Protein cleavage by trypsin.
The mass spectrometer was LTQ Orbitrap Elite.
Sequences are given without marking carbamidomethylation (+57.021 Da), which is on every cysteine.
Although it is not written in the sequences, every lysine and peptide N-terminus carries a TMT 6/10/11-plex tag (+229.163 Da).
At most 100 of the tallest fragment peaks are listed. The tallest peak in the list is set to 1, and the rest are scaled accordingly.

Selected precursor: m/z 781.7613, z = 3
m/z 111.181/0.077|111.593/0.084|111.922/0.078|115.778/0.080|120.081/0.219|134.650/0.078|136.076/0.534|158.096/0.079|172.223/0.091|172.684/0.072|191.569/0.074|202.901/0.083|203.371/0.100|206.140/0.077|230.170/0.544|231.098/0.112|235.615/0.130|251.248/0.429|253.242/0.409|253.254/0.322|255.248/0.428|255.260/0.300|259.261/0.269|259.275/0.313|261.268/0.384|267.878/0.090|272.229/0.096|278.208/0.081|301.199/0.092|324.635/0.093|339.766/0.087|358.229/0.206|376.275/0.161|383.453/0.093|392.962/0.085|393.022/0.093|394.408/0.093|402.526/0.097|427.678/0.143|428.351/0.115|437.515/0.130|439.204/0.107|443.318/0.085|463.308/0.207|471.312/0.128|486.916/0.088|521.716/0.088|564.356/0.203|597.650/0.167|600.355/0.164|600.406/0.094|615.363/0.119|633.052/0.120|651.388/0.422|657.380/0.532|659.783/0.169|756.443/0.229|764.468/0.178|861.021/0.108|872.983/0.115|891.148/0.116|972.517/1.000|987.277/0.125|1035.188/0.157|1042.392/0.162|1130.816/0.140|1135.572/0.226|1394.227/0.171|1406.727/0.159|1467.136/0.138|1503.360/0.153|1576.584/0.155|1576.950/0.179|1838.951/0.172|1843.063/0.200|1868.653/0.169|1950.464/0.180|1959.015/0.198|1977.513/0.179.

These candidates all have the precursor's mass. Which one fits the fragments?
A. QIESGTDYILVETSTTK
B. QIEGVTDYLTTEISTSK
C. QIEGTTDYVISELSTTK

QIEGVTDYLTTEISTSK, candidate B.

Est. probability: 99%
Matched peaks: 136.076 -> Imm-Y; 230.170 -> tag ion; 358.229 -> b1; 376.275 -> y1; 443.318 -> a2; 463.308 -> y2; 471.312 -> b2; 564.356 -> y3; 600.355 -> b3; 651.388 -> y4; 657.380 -> b4; 756.443 -> b5; 764.468 -> y5; 972.517 -> b7